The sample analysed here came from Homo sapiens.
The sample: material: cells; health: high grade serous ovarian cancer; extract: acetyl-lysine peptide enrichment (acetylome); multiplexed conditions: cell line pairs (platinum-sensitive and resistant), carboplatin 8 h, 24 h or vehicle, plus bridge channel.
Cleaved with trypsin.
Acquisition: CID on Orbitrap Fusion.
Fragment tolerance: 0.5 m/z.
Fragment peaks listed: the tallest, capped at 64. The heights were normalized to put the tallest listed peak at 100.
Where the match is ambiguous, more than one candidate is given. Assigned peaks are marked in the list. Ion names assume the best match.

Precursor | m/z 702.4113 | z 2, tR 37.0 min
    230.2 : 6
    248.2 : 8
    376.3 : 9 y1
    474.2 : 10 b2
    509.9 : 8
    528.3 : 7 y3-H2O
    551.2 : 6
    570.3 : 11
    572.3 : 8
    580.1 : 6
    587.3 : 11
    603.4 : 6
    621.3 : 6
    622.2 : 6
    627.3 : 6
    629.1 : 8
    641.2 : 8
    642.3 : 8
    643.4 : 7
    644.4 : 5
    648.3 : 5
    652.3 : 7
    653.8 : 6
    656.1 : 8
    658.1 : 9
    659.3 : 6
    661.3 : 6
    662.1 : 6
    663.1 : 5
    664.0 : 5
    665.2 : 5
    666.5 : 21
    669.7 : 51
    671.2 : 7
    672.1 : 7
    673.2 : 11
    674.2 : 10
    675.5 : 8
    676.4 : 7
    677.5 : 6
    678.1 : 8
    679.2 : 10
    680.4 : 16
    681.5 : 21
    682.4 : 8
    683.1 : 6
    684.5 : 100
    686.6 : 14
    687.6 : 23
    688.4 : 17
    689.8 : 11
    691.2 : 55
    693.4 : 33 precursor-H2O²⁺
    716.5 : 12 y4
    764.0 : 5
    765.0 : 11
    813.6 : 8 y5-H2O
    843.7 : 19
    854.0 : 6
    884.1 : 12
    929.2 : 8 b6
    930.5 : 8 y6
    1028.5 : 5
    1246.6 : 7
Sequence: [+229.1629]-EDVDK[+42.0106]AVK[+229.1629] 90%
PTMs: a TMT 6/10/11-plex tag on the N-terminus, acetylation on K5 and a TMT 6/10/11-plex tag on K8
Elemental formula: C56[13C]8H108N12[15N]2O20
Monoisotopic mass: 1402.8073 Da
Mass error: +0.5 ppm
Explained intensity: 12%
Bonds covered: 4 of 7
Order not fixed by the main ion series: E1-D2, V3-D4, K5-A6